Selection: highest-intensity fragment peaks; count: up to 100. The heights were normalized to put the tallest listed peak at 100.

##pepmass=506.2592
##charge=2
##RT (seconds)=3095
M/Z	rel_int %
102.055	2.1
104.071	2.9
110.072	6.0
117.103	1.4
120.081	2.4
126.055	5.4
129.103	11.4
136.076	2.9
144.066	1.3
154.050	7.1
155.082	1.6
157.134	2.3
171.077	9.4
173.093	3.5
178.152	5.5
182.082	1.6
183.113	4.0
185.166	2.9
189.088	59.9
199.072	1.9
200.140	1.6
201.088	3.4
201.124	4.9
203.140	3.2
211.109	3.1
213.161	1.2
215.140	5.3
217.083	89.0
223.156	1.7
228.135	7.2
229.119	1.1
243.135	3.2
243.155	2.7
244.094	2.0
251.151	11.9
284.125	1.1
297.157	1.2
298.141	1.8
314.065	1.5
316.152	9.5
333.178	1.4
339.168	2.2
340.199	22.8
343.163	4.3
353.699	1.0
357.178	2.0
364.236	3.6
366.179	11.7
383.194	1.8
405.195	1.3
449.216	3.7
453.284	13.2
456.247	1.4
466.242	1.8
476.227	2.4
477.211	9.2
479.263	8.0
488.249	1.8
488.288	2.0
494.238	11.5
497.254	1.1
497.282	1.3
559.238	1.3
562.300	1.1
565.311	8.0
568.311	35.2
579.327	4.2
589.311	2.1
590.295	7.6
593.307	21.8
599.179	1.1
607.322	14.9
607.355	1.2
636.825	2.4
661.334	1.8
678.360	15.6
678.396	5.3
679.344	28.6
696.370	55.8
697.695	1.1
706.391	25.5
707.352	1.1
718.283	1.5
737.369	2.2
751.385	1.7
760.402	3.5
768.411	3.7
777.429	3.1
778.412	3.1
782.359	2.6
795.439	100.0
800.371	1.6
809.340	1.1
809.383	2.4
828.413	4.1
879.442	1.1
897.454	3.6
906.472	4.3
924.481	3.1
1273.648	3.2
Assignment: SEVQDLHLA (confidence 0.99)
Mods: none
Calculated monoisotopic mass: 1010.5033 Da
Error: +0.6 ppm
Explained intensity: 69%
Bonds covered: 7 of 8
Protein: Membrane-bound acylglycerophosphatidylinositol O-acyltransferase MBOAT7 (MBOAT7, Q96N66)
Organism: Homo sapiens
Order taken from the database: L8-A9
Fragment ions: 203.140 y2; 340.199 y3; 453.284 y4; 568.311 y5; 696.370 y6; 795.439 y7; 924.481 y8; 217.083 b2; 316.152 b3; 559.238 b5; 809.383 b7; 405.195 b7++; 678.360 y6-H2O; 679.344 y6-NH3; 777.429 y7-H2O; 778.412 y7-NH3; 906.472 y8-H2O; 199.072 b2-H2O; 298.141 b3-H2O; 189.088 a2; 497.254 precursor-H2O++; 200.140 internal VQ-CO; 201.124 internal EV-CO; 211.109 internal EV-H2O; 223.156 internal LH-CO; 228.135 internal VQ; 229.119 internal EV; 244.094 internal QD; 251.151 internal LH; 339.168 internal EVQ-H2O; 343.163 internal VQD; 357.178 internal EVQ; 364.236 internal LHL; 366.179 internal DLH; 456.247 internal VQDL; 479.263 internal DLHL; 494.238 internal QDLH; 102.055 imm. E; 110.072 imm. H

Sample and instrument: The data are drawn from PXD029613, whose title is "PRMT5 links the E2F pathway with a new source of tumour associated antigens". Origin (species): Homo sapiens. Experimental condition: strain: HCT116; material: colon cancer cells. Which protease was used? None; the peptides were measured undigested. Data acquired on Orbitrap Fusion Lumos.